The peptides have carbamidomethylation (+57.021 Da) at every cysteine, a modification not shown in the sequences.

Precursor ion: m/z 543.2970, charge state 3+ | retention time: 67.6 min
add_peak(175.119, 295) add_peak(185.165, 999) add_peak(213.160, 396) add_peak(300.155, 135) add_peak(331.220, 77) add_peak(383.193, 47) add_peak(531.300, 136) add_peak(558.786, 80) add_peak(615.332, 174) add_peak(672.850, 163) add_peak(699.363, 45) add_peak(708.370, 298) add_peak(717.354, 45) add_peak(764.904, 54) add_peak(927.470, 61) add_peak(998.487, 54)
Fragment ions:
175.119  y1
185.165  a2
213.160  b2
300.155  LAD internal
331.220  y2
531.300  y4
558.786  y11++
615.332  y12++
672.850  y13++
699.363  y6-H2O
708.370  y14++
717.354  y6
764.904  y15++
927.470  y9-NH3
998.487  y10-NH3
Best match: VLADLTAGAVADAERR (prob. 99%)
Calculated monoisotopic mass: 1626.8689 Da; Precursor mass error: +0.1 ppm; Share of listed intensity explained: 98%; Bond coverage: 9 of 15; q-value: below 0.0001; Observed mass: 1626.869 Da; Residues whose order the peaks leave open: T6-V10, A11-D12, A13-E14

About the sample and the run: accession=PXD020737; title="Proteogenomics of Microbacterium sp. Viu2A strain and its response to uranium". The sample material stems from Microbacterium sp. Shotgun proteomics of the bacterium Microbacterium sp. Viu2A exposed to 10 µM uranyl nitrate versus an unexposed control. Cells were sampled 30 min, 4 h and 24 h after exposure, and proteins were identified against a database derived from the strain's complete genome. The sample: strain: Viu2A. Protease for the digest: trypsin. Acquisition instrument: Q Exactive HF.